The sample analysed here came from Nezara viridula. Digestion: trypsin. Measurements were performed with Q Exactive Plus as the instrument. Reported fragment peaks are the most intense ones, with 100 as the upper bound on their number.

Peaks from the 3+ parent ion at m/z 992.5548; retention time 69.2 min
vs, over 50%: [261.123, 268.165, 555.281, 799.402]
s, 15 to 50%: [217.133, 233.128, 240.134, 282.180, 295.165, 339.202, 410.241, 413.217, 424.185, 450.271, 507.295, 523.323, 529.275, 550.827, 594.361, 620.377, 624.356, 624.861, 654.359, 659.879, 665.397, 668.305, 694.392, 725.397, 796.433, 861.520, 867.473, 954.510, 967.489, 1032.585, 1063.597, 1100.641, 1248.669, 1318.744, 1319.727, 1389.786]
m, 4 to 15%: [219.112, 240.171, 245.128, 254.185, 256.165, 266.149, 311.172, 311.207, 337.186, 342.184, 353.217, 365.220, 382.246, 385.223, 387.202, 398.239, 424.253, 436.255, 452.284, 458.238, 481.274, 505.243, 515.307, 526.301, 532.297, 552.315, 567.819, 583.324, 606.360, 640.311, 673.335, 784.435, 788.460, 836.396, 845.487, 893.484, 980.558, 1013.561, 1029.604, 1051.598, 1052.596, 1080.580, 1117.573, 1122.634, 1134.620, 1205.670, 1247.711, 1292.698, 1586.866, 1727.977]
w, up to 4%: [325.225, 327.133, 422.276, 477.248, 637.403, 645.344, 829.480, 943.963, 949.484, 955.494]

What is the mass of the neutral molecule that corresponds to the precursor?
Take the m/z, subtract 1.00728, multiply what remains by 3, and you get 2974.643 Da.

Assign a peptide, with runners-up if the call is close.
LAAPAVAAPVPAAFAAPAVAPALPAPFPYYI - 99%

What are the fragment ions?
y2 295.165 | y4 555.281 | y6 799.402 | y8 967.489 | y9 1080.580 | y11 1248.669 | y15 1586.866 | b3 256.165 | b4 353.217 | b5 424.253 | b6 523.323 | b7 594.361 | b8 665.397 | b10 861.520 | b12 1029.604 | b13 1100.641 | b14 1247.711 | b15 1318.744 | b16 1389.786 | b20 1727.977 | a4 325.225 | a8 637.403 | internal-AAP 240.134 | internal-PAP 266.149 | internal-PAV 268.165 | internal-PAL 282.180 | internal-AAPA 311.172 | internal-APAV 339.202 | internal-APVP 365.220 | internal-PAAF 387.202 | internal-PAVAA 410.241 | internal-PAPF 413.217 | internal-PYY 424.185 | internal-PVPAA 436.255 | internal-PALPA 450.271 | internal-PAAFA 458.238 | internal-PFPY 505.243 | internal-PAVAAP 507.295 | internal-PAAFAA 529.275 | internal-PVPAAF 583.324 | internal-PFPYY 668.305 | internal-PAPFPY 673.335

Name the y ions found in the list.
y2, y4, y6, y8, y9, y11 and y15.

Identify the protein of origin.
Neuropeptide (NEZAVI_LOCUS7444, A0A9P0MGJ1), residues 114 to 144 (other genes whose proteins hold it: 1).

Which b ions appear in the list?
b3, b4, b5, b6, b7, b8, b10, b12, b13, b14, b15, b16 and b20.

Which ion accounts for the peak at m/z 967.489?
It is y8 at m/z 967.489: the last 8 residues (PAPFPYYI), charge 1+.